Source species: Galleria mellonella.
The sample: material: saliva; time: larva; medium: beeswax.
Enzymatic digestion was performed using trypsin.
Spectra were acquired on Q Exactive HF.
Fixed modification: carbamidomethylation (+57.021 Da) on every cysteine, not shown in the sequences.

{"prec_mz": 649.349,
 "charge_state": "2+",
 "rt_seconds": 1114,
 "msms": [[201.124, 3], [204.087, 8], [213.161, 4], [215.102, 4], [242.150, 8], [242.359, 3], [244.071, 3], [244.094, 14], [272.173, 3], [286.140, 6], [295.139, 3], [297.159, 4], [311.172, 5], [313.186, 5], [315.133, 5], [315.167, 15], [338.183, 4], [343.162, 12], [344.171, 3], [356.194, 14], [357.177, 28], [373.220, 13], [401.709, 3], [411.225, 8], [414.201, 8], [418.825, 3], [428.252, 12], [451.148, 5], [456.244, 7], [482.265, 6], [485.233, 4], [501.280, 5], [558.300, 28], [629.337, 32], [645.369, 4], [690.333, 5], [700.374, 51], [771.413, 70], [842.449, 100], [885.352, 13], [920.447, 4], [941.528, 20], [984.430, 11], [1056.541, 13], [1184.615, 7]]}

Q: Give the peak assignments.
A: int(DV) 215.102, b3 242.150, int(GAD) 244.094, int(ADV) 286.140, int(VAAA) 313.186, int(GADV) 343.162, y3-NH3 356.194, b4 357.177, y3 373.220, a5 428.252, b5 456.244, y4 501.280, y5 558.300, y6 629.337, y7 700.374, y8 771.413, y9 842.449, y11 1056.541

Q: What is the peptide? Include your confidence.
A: LGADVAAAAGQPTR (very high)

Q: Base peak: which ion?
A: Peak m/z 842.449 -> y9: the last 9 residues (AAAAGQPTR), charge 1+.